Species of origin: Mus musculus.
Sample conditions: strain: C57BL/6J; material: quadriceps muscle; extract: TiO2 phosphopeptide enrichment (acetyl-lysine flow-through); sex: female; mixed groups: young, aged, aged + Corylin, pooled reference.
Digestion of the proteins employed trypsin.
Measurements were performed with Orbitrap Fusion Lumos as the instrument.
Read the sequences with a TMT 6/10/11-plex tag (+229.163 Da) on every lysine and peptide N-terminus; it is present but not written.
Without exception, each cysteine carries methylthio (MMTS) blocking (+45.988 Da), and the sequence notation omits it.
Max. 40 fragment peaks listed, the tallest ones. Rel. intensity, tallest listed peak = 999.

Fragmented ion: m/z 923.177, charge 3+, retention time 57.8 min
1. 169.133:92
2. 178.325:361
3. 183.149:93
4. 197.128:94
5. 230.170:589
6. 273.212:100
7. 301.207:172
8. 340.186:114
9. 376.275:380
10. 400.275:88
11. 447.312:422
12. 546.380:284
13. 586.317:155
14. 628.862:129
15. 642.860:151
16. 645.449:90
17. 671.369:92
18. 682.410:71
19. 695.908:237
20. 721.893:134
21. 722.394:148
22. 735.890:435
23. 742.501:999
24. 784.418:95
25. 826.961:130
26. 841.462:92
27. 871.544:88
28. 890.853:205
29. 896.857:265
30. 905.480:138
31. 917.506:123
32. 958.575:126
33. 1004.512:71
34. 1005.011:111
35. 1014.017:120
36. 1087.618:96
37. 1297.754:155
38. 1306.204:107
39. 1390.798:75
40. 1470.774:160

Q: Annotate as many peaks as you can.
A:
169.133,internal PV-CO
197.128,internal PV
230.170,cleaved tag
273.212,a1
301.207,b1
340.186,internal EPL
376.275,y1
400.275,b2
447.312,y2
546.380,y3
586.317,b6^2+
642.860,b7^2+
645.449,y4
671.369,b8^2+
735.890,b9^2+
742.501,y5
784.418,b10^2+
871.544,y6
905.480,b12^2+
917.506,prec-NH3^3+
958.575,y7
1004.512,b14-H2O^2+
1005.011,b14-NH3^2+
1087.618,y8
1297.754,y10
1470.774,b9

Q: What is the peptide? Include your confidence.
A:
1) AVNKY[Phospho]GIGEPLESEPVVAK, 0.99

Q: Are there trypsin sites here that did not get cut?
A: 1: after K4.

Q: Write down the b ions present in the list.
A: b1, b2, b6, b7, b8, b9, b10 and b12.

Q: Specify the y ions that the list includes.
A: y1, y2, y3, y4, y5, y6, y7, y8 and y10.